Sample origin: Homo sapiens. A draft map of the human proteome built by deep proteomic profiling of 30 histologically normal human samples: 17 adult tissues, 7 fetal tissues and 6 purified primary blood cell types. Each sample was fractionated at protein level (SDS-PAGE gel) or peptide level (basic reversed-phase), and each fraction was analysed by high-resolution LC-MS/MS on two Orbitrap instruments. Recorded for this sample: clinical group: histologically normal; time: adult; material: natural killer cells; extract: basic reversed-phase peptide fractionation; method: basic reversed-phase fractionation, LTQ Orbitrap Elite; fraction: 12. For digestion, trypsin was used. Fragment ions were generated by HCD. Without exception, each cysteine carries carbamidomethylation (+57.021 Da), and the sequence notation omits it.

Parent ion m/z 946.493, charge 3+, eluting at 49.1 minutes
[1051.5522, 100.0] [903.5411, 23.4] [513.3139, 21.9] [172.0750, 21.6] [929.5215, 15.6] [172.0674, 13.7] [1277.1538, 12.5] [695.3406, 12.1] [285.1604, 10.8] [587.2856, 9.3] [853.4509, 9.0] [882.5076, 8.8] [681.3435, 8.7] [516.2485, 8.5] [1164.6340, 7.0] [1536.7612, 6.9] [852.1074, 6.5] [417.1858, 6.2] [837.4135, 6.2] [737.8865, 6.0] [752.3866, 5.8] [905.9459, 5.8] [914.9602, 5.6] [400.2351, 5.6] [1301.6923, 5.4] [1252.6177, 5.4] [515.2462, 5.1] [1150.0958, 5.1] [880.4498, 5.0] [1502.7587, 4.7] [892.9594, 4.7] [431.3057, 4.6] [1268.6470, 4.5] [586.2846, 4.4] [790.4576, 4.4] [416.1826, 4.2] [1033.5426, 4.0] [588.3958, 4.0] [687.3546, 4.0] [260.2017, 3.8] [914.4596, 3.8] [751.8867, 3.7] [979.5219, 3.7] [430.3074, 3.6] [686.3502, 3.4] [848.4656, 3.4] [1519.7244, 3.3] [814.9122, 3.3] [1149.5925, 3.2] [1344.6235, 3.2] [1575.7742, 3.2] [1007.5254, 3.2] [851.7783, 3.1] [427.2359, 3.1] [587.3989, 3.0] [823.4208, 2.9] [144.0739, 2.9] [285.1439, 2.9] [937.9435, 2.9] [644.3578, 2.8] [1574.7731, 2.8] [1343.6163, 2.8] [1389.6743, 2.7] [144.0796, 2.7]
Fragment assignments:
513.3139 y_4+
853.4509 y_7+
1051.5522 y_9+
1164.6340 y_10+
1301.6923 y_11+
1149.5925 y_21++
1277.1538 y_24++
1536.7612 b_15+
837.4135 b_16++
1033.5426 y_9-H2O+
1268.6470 y_24-NH3++
1519.7244 b_15-NH3+
1150.0958 y_21++ iso1
Shortlist:
#1 (carb)-QLPSAGPDKNLVTGDHIPTPQDLPQR [90%]
Modifications: carbamylation on the N-terminus | Molecular formula: C122H197N37O41 | Intensity explained: 39% | Cleavages seen: 7 of 25 | Protein: Alpha-endosulfine (ENSA, O43768) | Residues: 81-106 | Precursor neutral mass: 2836.457 Da | Residues whose order the peaks leave open: Q1-L2, P3-A5, G6-D15, P18-T19, P20-D22, L23-R26